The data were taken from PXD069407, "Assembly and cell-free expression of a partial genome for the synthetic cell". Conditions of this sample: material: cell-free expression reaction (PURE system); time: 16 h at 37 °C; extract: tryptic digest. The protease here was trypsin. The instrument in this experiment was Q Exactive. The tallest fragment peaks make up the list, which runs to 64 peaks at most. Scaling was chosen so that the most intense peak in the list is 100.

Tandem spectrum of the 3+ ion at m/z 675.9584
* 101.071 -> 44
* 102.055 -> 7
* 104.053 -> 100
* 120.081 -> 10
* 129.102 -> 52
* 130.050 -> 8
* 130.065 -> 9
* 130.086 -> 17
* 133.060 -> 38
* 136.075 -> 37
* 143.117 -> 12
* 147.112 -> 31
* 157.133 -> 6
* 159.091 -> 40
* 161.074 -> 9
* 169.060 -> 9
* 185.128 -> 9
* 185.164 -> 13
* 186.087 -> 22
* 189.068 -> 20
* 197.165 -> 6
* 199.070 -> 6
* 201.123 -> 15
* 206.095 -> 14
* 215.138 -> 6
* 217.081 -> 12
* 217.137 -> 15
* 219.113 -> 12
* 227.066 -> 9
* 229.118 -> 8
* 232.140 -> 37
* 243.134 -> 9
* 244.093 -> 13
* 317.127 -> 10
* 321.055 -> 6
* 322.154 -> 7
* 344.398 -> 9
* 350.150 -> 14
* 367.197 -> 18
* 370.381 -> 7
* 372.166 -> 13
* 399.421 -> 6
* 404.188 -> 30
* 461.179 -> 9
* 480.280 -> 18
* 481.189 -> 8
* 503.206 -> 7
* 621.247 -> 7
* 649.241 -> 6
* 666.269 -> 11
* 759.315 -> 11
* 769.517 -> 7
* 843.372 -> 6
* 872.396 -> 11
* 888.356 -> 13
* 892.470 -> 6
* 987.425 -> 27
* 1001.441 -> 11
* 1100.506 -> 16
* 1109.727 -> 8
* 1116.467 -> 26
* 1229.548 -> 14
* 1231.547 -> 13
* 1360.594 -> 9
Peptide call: MGQWYMIDIC[Glutathione]LGYK
Match confidence: 0.90
PTMs: glutathionylation on C10; Theoretical neutral mass: 2024.8504 Da; Share of listed intensity explained: 50%; Backbone bonds with an ion: 11 of 13; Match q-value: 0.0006; Observed mass: 2024.853 Da; Order not fixed by the main ion series: M1-G2, G12-Y13
Peak annotations: [(101.071, "Imm-Q"), (104.053, "Imm-M"), (129.102, "y(1)-H2O"), (130.086, "y(1)-NH3"), (136.075, "Imm-Y"), (147.112, "y(1)"), (159.091, "Imm-W"), (161.074, "a(2)"), (189.068, "b(2)"), (317.127, "b(3)"), (367.197, "y(3)"), (372.166, "internal-GQW"), (480.280, "y(4)"), (481.189, "internal-WYM"), (503.206, "b(4)"), (649.241, "b(5)-NH3"), (666.269, "b(5)"), (888.356, "y(5)"), (1001.441, "y(6)"), (1116.467, "y(7)"), (1229.548, "y(8)"), (1360.594, "y(9)")]